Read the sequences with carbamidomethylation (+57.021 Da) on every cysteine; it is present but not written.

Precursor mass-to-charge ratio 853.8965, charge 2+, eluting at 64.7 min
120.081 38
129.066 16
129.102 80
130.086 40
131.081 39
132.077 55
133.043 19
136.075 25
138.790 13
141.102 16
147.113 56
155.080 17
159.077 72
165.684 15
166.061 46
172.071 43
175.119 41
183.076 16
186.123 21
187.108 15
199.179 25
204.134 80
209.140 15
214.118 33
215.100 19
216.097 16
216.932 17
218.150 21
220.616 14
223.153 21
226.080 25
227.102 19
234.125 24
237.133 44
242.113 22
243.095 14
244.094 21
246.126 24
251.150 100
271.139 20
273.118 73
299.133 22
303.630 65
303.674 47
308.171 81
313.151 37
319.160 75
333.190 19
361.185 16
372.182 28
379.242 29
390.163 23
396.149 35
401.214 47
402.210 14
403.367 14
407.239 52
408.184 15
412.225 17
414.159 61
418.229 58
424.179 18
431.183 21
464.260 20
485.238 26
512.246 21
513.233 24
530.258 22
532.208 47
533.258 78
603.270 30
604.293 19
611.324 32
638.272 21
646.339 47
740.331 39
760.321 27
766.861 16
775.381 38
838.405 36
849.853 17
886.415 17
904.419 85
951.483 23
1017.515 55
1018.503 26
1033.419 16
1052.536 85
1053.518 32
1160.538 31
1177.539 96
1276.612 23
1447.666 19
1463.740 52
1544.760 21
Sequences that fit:
* SATGNVCIEEIDVDGK 0.99
Mods: only the fixed ones
Calculated mass: 1705.7829 Da
Error: -2.6 ppm
Backbone bonds with an ion: 13 of 15
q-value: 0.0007
Protein: Lamin-B1 (LMNB1, P20700)
Position in protein: 437-452
Specificity: one end was not made by the enzyme
Peak identities:
147.11,y(1)
204.13,y(2)
319.16,y(3)
418.23,y(4)
533.26,y(5)
646.34,y(6)
775.38,y(7)
904.42,y(8)
1017.52,y(9)
1177.54,y(10)
1276.61,y(11)
1447.67,y(13)
159.08,b(2)
431.18,b(5)
530.26,b(6)
129.10,y(1)-H2O
130.09,y(1)-NH3
186.12,y(2)-H2O
187.11,y(2)-NH3
886.42,y(8)-H2O
242.11,b(3)-H2O
299.13,b(4)-H2O
414.16,b(5)-NH3
512.25,b(6)-H2O
513.23,b(6)-NH3
131.08,a(2)
271.14,GNV internal
273.12,TGN internal
532.21,CIEE internal
133.04,immonium C(cam)

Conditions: Species listed for the study: Caenorhabditis elegans and Homo sapiens. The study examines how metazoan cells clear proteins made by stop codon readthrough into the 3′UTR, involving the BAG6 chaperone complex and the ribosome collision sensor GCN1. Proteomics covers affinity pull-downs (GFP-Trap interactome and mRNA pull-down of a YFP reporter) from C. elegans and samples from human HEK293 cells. Proteins were cut into peptides with trypsin. Precursors were fragmented using HCD; instrument: Q Exactive HF.